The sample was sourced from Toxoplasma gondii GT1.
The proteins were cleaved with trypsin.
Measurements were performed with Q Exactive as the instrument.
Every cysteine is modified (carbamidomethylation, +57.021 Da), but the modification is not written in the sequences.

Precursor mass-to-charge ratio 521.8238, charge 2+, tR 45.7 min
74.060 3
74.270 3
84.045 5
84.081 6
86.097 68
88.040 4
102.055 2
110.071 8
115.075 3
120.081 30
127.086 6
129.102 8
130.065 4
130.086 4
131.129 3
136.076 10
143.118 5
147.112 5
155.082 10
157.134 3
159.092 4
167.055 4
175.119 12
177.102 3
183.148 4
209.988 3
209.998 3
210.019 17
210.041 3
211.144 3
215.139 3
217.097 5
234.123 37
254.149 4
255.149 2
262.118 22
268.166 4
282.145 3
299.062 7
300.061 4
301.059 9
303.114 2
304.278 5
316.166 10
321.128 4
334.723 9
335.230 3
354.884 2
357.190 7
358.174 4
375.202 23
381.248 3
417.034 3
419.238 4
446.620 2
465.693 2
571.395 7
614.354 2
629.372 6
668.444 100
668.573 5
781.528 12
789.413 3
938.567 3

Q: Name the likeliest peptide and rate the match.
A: NFLPGLLLR
Match confidence: 0.95

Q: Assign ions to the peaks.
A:
imm L/I 86.097
imm F 120.081
PG-CO internal 127.086
PG internal 155.082
y1 175.119
LP-CO internal 183.148
LP internal 211.144
a2 234.123
b2 262.118
LPG internal 268.166
y6²⁺ 334.723
b3-H2O 357.190
b3-NH3 358.174
b3 375.202
LPGL internal 381.248
y5 571.395
y6 668.444
y7 781.528

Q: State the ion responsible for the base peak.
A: m/z 668.444 represents y6, namely the last 6 residues (PGLLLR), charge 1+.

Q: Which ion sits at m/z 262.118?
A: m/z 262.118: b2, the first 2 residues (NF), charge 1+.

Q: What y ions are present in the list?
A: y1, y5, y6 and y7.

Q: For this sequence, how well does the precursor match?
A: Calculated m/z: 521.8240; error: -0.4 ppm.